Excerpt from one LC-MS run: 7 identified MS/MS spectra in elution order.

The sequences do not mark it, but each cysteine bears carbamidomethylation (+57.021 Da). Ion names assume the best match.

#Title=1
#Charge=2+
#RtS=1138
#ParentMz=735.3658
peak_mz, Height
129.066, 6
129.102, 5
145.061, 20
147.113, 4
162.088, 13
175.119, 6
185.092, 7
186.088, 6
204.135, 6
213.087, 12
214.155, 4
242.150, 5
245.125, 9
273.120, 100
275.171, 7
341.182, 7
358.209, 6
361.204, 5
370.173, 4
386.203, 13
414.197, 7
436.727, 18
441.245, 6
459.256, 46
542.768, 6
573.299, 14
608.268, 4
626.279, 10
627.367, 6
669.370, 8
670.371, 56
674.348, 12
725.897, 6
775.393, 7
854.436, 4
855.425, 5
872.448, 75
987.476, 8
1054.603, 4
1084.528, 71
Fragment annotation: 147.113 [y(1) +K], 204.135 [y(2) +G], 275.171 [y(3) +A], 459.256 [y(5) +PS], 573.299 [y(6) +N], 674.348 [y(7) +T], 775.393 [y(8) +T], 872.448 [y(9) +P], 436.727 [y(9)(2+)], 987.476 [y(10) +D], 1084.528 [y(11) +P], 542.768 [y(11)(2+)], 145.061 [b(2) +SG], 273.120 [b(3) +Q], 386.203 [b(4) +L], 129.102 [y(1)-H2O], 441.245 [y(5)-H2O], 854.436 [y(9)-H2O], 855.425 [y(9)-NH3], 245.125 [a(3)], 358.209 [a(4)], 129.066 [internal-AG], 185.092 [internal-PS], 186.088 [internal-GQ], 213.087 [internal-PD], 214.155 [internal-QL-CO], 242.150 [internal-QL], 370.173 [internal-NPSA], 414.197 [internal-PTTN], 626.279 [internal-PDPTTN]
Peptide: SGQLPDPTTNPSAGK [99%]

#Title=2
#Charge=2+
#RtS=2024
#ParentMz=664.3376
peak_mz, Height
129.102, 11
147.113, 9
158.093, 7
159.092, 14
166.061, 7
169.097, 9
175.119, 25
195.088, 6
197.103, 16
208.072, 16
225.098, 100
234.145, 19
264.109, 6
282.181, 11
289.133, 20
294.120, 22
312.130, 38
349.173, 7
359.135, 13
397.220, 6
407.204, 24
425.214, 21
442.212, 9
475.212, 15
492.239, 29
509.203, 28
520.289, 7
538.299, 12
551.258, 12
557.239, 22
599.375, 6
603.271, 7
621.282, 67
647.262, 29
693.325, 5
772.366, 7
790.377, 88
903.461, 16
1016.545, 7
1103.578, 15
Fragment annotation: 147.113 [y(1) +K], 234.145 [y(2) +S], 349.173 [y(3) +D], 509.203 [y(4) +C], 693.325 [y(6) +AL], 790.377 [y(7) +P], 903.461 [y(8) +L], 1016.545 [y(9) +L], 1103.578 [y(10) +S], 225.098 [b(2) +SH], 312.130 [b(3) +S], 425.214 [b(4) +L], 538.299 [b(5) +L], 129.102 [y(1)-H2O], 772.366 [y(7)-H2O], 294.120 [b(3)-H2O], 407.204 [b(4)-H2O], 520.289 [b(5)-H2O], 197.103 [a(2)], 397.220 [a(4)], 169.097 [internal-PA], 282.181 [internal-LPA], 442.212 [internal-PALC], 557.239 [internal-PALCD]
Peptide: SHSLLPALCDSK [99%]

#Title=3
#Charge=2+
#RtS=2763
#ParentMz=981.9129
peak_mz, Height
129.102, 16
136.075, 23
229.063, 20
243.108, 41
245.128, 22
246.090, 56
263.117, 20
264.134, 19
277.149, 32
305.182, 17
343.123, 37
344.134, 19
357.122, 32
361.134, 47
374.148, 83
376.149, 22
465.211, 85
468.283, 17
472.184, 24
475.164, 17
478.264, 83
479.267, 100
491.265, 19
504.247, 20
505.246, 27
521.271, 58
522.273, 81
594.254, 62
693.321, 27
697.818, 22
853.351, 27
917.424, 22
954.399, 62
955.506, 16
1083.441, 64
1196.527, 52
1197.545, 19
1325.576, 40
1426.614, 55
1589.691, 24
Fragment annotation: 305.182 [y(3) +SAK], 465.211 [y(4) +C], 594.254 [y(5) +E], 693.321 [y(6) +V], 853.351 [y(7) +C], 954.399 [y(8) +T], 1083.441 [y(9) +E], 1196.527 [y(10) +I], 1325.576 [y(11) +E], 1426.614 [y(12) +T], 1589.691 [y(13) +Y], 246.090 [b(2) +MN], 374.148 [b(3) +Q], 129.102 [y(1)-H2O], 229.063 [b(2)-NH3], 357.122 [b(3)-NH3], 243.108 [internal-NQ], 136.075 [Y immonium]
Peptide: MNQYTEIETCVECSAK [99%]

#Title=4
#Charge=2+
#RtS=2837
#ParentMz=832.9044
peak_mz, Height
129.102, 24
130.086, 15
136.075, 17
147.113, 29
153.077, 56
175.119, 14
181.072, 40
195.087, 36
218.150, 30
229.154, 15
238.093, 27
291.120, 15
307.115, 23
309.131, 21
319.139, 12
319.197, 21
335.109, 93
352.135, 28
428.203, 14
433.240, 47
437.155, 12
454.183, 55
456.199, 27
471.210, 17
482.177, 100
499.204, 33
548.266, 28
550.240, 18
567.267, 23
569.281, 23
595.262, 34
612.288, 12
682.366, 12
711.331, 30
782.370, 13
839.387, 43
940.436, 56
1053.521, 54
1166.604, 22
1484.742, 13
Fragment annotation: 147.113 [y(1) +K], 218.150 [y(2) +A], 319.197 [y(3) +T], 433.240 [y(4) +N], 548.266 [y(5) +D], 711.331 [y(6) +Y], 782.370 [y(7) +A], 839.387 [y(8) +G], 940.436 [y(9) +T], 1053.521 [y(10) +L], 1166.604 [y(11) +L], 1484.742 [y(14) +GNF], 181.072 [b(1) +[Carbamyl]-H], 238.093 [b(2) +G], 352.135 [b(3) +N], 499.204 [b(4) +F], 612.288 [b(5) +L], 129.102 [y(1)-H2O], 130.086 [y(1)-NH3], 335.109 [b(3)-NH3], 482.177 [b(4)-NH3], 595.262 [b(5)-NH3], 153.077 [a(1)], 471.210 [a(4)], 319.139 [internal-GNF], 136.075 [Y immonium]
Peptide: [Carbamyl]-HGNFLLTGAYDNTAK [99%]

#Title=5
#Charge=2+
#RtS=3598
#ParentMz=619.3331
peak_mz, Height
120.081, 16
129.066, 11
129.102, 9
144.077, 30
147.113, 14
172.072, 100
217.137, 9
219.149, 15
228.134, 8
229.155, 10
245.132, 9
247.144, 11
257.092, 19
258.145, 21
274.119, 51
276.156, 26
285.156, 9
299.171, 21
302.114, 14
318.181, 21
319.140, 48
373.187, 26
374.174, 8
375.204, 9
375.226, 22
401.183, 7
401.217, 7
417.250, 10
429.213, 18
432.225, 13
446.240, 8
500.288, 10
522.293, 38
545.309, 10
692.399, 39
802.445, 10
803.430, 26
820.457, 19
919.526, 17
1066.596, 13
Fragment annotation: 147.113 [y(1) +K], 276.156 [y(2) +E], 375.226 [y(3) +V], 522.293 [y(4) +F], 692.399 [y(6) +GI], 820.457 [y(7) +Q], 919.526 [y(8) +V], 1066.596 [y(9) +F], 172.072 [b(1) +[Carbamyl]-Q], 319.140 [b(2) +F], 129.102 [y(1)-H2O], 258.145 [y(2)-H2O], 802.445 [y(7)-H2O], 803.430 [y(7)-NH3], 302.114 [b(2)-NH3], 401.183 [b(3)-NH3], 144.077 [a(1)], 219.149 [internal-FV-CO], 228.134 [internal-VQ], 247.144 [internal-FV], 285.156 [internal-VQG], 299.171 [internal-QGI], 318.181 [internal-GIF], 375.204 [internal-FVQ], 417.250 [internal-GIFV], 432.225 [internal-FVQG], 446.240 [internal-QGIF], 120.081 [F immonium]
Peptide: [Carbamyl]-QFVQGIFVEK [99%]

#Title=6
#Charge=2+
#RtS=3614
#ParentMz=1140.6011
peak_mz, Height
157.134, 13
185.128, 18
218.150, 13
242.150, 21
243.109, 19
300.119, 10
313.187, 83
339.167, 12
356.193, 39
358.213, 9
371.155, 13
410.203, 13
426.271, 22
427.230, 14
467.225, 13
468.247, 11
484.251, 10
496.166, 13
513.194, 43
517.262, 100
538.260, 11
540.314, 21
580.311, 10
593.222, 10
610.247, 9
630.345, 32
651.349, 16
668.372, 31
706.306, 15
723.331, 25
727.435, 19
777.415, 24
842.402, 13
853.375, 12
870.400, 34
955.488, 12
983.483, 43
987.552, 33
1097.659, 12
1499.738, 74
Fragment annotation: 218.150 [y(2) +AK], 517.262 [y(5) +PSD], 630.345 [y(6) +L], 777.415 [y(7) +F], 987.552 [y(9) +PI], 1499.738 [y(14)], 185.128 [b(2) +AI], 313.187 [b(3) +Q], 426.271 [b(4) +L], 540.314 [b(5) +N], 668.372 [b(6) +Q], 651.349 [b(6)-NH3], 157.134 [a(2)], 242.150 [internal-IQ], 243.109 [internal-NQ], 300.119 [internal-PSD], 356.193 [internal-QLN], 358.213 [internal-PIF], 371.155 [internal-PSDA], 484.251 [internal-QLNQ], 513.194 [internal-PGDEN], 610.247 [internal-PGDENP]
Peptide: AIQLNQIPGDENPIFLPSDAK [99%]

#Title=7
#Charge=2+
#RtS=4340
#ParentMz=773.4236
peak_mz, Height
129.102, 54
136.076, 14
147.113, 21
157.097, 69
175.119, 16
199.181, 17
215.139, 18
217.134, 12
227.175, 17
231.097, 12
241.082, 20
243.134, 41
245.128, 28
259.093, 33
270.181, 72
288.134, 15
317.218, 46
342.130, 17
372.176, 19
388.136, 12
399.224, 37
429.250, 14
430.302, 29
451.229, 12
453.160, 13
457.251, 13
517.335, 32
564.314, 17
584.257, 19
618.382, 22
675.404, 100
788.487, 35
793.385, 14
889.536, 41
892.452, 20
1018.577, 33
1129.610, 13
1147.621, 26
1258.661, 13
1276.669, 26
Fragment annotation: 147.113 [y(1) +K], 317.218 [y(3) +GL], 430.302 [y(4) +L], 517.335 [y(5) +S], 618.382 [y(6) +T], 675.404 [y(7) +G], 788.487 [y(8) +L], 889.536 [y(9) +T], 1018.577 [y(10) +E], 1147.621 [y(11) +E], 1276.669 [y(12) +E], 157.097 [b(1) +[Carbamyl]-L], 270.181 [b(2) +L], 399.224 [b(3) +E], 1129.610 [y(11)-H2O], 1258.661 [y(12)-H2O], 129.102 [a(1)], 215.139 [internal-TL], 231.097 [internal-ET], 241.082 [internal-EE-H2O], 243.134 [internal-LE], 259.093 [internal-EE], 372.176 [internal-LEE], 388.136 [internal-EEE]
Peptide: [Carbamyl]-LLEEETLGTSLGLK [99%]

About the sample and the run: The sample material stems from Homo sapiens. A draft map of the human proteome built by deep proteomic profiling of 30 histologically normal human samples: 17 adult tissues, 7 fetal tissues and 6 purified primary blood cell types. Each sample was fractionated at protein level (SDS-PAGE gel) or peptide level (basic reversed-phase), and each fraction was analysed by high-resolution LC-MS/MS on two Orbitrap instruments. The fragments were produced by HCD.